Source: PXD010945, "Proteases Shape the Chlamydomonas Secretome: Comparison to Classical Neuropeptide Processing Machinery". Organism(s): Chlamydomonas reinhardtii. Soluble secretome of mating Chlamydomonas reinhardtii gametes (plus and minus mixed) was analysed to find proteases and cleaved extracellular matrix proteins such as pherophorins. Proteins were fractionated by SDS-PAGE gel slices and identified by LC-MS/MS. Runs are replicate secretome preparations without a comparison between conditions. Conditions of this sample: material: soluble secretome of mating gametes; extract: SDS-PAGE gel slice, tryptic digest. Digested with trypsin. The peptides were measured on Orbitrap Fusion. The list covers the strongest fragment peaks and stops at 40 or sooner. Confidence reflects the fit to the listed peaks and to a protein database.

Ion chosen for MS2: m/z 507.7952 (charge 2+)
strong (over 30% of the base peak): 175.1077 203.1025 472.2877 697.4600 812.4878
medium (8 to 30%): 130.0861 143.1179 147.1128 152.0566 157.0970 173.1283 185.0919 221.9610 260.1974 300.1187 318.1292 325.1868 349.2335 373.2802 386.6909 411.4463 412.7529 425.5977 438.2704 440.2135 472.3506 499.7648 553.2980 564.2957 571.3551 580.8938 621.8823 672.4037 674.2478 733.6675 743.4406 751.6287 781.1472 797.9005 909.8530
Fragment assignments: {"147.11": "y1 +K", "260.20": "y2 +L", "373.28": "y3 +I", "472.35": "y4 +V", "697.46": "y6 +PQ", "349.23": "y6^2+", "812.49": "y7 +D", "203.10": "b2 +TT", "318.13": "b3 +D", "130.09": "y1-NH3", "185.09": "b2-H2O", "300.12": "b3-H2O", "175.11": "a2", "325.19": "PQV internal", "438.27": "PQVI internal", "440.21": "DPQV internal"}
Assignment: TTDPQVILK (confident)
PTMs: none | Formula: C45H79N11O15 | Calculated monoisotopic mass: 1013.5757 Da | Explained intensity: 57% | Source protein: Uncharacterized protein (CHLRE_01g004000v5, A0A2K3E4X3) | Protein positions: 150-158 | Order taken from the database: P4-Q5